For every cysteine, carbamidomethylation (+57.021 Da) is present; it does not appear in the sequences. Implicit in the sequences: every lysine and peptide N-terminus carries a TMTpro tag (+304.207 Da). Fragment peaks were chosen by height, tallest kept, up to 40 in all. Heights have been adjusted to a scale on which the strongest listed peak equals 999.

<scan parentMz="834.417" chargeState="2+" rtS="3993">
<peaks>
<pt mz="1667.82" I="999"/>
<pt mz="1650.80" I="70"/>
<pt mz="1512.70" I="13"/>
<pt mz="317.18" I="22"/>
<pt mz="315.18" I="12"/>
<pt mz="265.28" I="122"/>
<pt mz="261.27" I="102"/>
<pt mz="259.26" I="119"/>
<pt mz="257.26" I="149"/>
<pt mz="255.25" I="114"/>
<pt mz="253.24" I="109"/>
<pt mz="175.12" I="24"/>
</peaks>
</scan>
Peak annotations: {"y1": 175.12, "prec": 1667.82}
Plausible peptides:
- AQNTWGCGNSLR (prob. 60%)
Precursor neutral mass: 1666.819 Da

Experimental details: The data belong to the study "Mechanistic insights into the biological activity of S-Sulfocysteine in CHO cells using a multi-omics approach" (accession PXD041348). Organism: Cricetulus griseus. Recorded for this sample: run type: fraction series; strain: CHO-K1 GS; material: cells; extract: tryptic peptides, high pH reversed-phase fraction; fraction: fraction 3. Enzymatic digestion was performed using trypsin. Instrument | timsTOF Pro.